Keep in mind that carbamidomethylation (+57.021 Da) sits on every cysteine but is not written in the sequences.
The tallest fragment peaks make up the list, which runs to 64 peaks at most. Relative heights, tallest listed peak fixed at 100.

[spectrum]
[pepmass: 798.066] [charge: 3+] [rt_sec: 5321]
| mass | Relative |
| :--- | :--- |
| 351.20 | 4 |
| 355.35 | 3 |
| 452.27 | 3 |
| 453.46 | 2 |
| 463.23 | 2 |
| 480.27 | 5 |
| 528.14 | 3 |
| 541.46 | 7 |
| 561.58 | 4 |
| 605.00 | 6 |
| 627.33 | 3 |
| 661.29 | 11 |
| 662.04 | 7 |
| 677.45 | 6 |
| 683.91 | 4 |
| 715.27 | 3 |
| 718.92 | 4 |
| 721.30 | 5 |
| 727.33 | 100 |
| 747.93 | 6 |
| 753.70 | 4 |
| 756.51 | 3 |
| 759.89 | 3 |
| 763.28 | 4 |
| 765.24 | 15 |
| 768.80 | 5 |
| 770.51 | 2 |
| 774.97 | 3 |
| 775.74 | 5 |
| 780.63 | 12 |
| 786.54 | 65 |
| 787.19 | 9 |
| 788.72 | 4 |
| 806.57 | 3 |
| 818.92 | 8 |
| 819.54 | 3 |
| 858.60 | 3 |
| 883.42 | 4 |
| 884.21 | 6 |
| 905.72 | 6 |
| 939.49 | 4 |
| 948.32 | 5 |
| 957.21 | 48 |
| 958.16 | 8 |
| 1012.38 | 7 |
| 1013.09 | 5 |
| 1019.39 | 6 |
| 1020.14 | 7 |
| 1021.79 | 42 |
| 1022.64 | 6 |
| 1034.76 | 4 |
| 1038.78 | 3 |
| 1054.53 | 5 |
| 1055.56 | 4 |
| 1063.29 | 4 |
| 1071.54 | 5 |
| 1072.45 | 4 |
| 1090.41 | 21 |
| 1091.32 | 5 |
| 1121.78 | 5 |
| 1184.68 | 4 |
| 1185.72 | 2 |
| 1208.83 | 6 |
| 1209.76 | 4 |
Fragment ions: 355.35 is y3+ +SIK[+8.0142]; 541.46 is y5+ +GE; 677.45 is y6+ +K[+8.0142]; 806.57 is y7+ +E; 905.72 is y8+ +V; 1034.76 is y9+ +E; 1121.78 is y10+ +S; 561.58 is y10++; 1208.83 is y11+ +S; 605.00 is y11++; 661.29 is y12++ +L; 775.74 is y14++ +LD; 957.21 is y17++ +FES; 1021.79 is y18++ +E; 1090.41 is y19++ +H; 727.33 is y19+++; 765.24 is y20+++ +N; 351.20 is b3+ +VNH; 480.27 is b4+ +E; 627.33 is b5+ +F; 756.51 is b6+ +E; 1071.54 is b9+ +SLD; 1184.68 is b10+ +L; 858.60 is b15++; 1063.29 is b19++; 1185.72 is b10+ 13C; 1209.76 is y11+ 13C
Proposed peptides:
* VNHEFESLDLSSEVEK[+8.0142]GESIK[+8.0142] | 99%
Mods: a heavy SILAC label on K16 and a heavy SILAC label on K21
Molecular formula: C90[13C]12H162N22[15N]4O39
Share of listed intensity explained: 58%
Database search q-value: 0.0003
Protein match: Phosphoribosylformylglycinamidine synthase subunit PurL (purL, A6QFS7)
Residues: 597-617

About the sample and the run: Sampled organism(s): Staphylococcus aureus subsp. aureus str. Newman. The enzyme used for digestion was trypsin. Fragmentation was done with CID. MS2 resolution: low (0.5 m/z tolerance).